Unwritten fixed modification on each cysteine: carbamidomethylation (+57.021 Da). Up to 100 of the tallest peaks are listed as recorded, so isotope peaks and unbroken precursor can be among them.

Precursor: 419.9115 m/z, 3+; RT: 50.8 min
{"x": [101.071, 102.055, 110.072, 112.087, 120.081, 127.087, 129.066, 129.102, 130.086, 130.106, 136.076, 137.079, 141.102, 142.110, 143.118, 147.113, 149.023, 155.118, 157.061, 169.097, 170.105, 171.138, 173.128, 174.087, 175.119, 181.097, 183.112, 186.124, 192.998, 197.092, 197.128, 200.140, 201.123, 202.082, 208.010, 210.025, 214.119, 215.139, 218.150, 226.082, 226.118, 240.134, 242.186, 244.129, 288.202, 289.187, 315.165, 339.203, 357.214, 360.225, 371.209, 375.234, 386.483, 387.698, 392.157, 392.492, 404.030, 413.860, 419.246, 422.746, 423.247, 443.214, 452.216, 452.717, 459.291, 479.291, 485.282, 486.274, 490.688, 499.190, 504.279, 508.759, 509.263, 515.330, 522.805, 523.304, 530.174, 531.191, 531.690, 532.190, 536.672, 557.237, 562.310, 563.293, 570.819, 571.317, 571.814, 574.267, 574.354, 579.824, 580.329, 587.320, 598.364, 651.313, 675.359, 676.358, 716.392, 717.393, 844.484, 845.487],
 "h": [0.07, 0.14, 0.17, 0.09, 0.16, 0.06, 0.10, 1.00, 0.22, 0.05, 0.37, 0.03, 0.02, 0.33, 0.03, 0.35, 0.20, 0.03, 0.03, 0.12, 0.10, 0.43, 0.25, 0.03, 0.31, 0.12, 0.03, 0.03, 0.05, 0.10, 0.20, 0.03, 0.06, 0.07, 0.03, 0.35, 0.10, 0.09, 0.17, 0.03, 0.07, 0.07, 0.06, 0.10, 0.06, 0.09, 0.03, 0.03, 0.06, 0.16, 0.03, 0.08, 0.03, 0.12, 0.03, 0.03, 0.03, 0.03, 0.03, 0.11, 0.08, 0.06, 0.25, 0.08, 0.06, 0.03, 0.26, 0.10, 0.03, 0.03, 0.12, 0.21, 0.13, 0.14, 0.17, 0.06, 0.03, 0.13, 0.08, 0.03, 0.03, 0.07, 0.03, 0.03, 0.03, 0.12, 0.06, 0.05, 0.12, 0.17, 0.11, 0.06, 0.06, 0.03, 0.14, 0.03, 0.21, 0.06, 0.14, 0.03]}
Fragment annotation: 147.113 = y(1) +K; 218.150 = y(2) +A; 289.187 = y(3) +A; 360.225 = y(4) +A; 459.291 = y(5) +V; 716.392 = y(7) +EQ; 844.484 = y(8) +K; 422.746 = y(8)++; 479.291 = y(9)++ +L; 522.805 = y(10)++ +S; 579.824 = y(11)++ +N; 214.119 = b(2) +VN; 129.102 = y(1)-H2O; 130.086 = y(1)-NH3; 200.140 = y(2)-H2O; 201.123 = y(2)-NH3; 570.819 = y(11)-H2O++; 571.317 = y(11)-NH3++; 197.092 = b(2)-NH3; 186.124 = a(2); 315.165 = internal-NSL; 101.071 = imm. Q; 102.055 = imm. E; 130.106 = y(1)-H2O iso1; 423.247 = y(8)++ iso1; 523.304 = y(10)++ iso1; 571.814 = y(11)-NH3++ iso1; 580.329 = y(11)++ iso1; 717.393 = y(7) iso1; 845.487 = y(8) iso1
Proposed sequence: VNSLKEQVAAAK
Confidence in the match: near certain, 99%
Runners-up: n/a
Mods: none
Theoretical neutral mass: 1256.7089 Da
Intensity explained: 37%
Bonds covered: 10 of 11
Protein's organism: Homo sapiens
Neutral mass: 1256.713 Da

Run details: The origin of the sample is Homo sapiens. Sample details: strain: primary erythroid progenitor (CFU-E) cells; material: whole cell lysate; clinical group: healthy donor; treatment: unstimulated, growth factor deprived; method: label-free LC-MS/MS, Q Exactive. Cleavage enzyme: trypsin. Method used for fragmentation: HCD.